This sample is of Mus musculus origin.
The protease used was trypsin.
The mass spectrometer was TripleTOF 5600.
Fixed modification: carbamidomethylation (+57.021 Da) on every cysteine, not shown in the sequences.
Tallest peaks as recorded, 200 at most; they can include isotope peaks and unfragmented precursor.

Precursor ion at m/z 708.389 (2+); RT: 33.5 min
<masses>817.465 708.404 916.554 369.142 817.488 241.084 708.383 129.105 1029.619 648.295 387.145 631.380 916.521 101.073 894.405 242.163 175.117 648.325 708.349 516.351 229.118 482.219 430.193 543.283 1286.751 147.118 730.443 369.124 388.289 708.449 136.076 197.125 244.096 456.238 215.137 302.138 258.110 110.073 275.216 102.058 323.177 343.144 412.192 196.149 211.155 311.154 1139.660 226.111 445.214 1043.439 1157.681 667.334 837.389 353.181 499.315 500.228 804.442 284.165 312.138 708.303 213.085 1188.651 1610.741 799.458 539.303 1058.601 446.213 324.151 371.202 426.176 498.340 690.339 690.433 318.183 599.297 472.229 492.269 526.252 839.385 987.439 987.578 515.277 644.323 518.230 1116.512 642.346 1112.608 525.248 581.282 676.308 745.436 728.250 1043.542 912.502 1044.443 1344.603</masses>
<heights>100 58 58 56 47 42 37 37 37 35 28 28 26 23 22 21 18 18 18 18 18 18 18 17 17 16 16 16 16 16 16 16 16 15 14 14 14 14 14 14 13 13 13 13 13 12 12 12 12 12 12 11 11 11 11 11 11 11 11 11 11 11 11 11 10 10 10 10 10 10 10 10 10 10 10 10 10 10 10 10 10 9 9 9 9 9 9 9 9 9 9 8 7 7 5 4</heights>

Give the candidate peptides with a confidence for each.
EEQLVSVDQLKK (confidence 99%)

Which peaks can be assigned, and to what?
b2-H2O = 241.084, b3-H2O = 369.142, b3 = 387.145, y3 = 388.289, int. SVDQ = 430.193, b4-H2O = 482.219, y4-H2O = 498.340, y4-NH3 = 499.315, b4 = 500.228, y4 = 516.351, b5-H2O = 581.282, b5 = 599.297, y5 = 631.380, precursor²⁺ = 708.383, y6 = 730.443, y7-H2O = 799.458, y7 = 817.488, y8 = 916.554, y9 = 1029.619, y10-H2O = 1139.660, y10 = 1157.681, y11 = 1286.751

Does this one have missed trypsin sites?
Missed cleavage count: 1; located after K11.

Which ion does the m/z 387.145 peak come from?
The ion b3 accounts for m/z 387.145: the first 3 residues (EEQ), charge 1+.

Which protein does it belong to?
Coiled-coil domain-containing protein 40 (Ccdc40, Q8BI79), residues 842 to 853.